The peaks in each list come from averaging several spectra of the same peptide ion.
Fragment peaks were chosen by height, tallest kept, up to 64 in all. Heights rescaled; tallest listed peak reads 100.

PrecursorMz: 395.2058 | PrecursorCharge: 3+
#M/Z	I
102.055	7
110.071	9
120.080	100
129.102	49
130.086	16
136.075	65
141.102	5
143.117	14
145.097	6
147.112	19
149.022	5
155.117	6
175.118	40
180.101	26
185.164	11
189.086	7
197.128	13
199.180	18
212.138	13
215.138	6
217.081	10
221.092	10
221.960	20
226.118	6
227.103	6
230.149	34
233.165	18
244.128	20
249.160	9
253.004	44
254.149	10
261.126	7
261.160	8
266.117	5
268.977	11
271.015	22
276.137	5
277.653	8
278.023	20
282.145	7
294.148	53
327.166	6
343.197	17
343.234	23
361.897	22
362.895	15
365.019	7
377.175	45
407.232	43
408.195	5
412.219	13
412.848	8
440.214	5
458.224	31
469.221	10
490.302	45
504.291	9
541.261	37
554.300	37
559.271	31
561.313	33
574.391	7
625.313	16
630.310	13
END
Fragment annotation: {"y1": 147.112, "y2": 294.148, "y3": 407.232, "y4": 554.300, "y4^2": 277.653, "b2": 244.128, "b3": 343.197, "b4": 458.224, "b5": 559.271, "b6": 630.310, "y1-H2O": 129.102, "y1-NH3": 130.086, "y2-CH4SO": 230.149, "y2-H2O": 276.137, "y3-CH4SO": 343.234, "y4-CH4SO": 490.302, "b2-H2O": 226.118, "b2-NH3": 227.103, "b4-H2O": 440.214, "b5-H2O": 541.261, "internal FLM[Oxidation]": 408.195, "imm(F)": 120.080}
Match: KDVDTAFLM[Oxidation]K (confident, 99%)
Modifications: oxidation on M9; Chemical formula: C52H86N12O17S; Calculated mass: 1182.5955 Da; Protein match: Keratin, type II cuticular Hb2 (KRT82, Q9NSB4); Position in protein: 227-236; Residues whose order the peaks leave open: K1-D2

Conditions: This one is from Homo sapiens. MS2 fragmentation method: HCD.